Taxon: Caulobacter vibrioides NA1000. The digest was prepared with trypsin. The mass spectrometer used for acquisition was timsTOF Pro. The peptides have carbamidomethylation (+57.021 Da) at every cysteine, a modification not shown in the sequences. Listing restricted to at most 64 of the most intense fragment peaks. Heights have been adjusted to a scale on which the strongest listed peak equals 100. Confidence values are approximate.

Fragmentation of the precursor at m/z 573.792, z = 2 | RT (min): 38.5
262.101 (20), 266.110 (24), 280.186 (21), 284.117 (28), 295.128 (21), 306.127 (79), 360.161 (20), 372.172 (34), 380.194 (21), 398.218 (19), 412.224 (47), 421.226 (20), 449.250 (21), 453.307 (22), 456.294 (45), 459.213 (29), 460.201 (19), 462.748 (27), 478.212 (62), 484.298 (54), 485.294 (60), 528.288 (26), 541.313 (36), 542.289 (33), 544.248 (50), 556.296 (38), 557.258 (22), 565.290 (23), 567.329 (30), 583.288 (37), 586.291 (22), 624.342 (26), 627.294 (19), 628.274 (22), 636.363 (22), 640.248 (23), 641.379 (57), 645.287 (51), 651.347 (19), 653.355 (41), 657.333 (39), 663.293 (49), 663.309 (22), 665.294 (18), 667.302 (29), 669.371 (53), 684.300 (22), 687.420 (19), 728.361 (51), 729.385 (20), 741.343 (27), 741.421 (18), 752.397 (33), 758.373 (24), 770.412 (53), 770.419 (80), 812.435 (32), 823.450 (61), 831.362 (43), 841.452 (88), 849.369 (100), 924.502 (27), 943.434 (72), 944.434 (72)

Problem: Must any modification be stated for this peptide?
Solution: No modification to report.

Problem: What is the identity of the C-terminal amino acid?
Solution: Glutamate (E).

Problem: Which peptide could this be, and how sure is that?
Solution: LAIWGQTATGE (99%)

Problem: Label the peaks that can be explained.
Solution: y3 = 306.13, a4 = 456.29, y5-H2O = 460.20, y5 = 478.21, b4 = 484.30, b5 = 541.31, a6 = 641.38, y7-H2O = 645.29, y7 = 663.29, b6 = 669.37, b7-H2O = 752.40, b7 = 770.42, b8-H2O = 823.45, y8-H2O = 831.36, b8 = 841.45, y8 = 849.37, b9-H2O = 924.50, y9-H2O = 944.43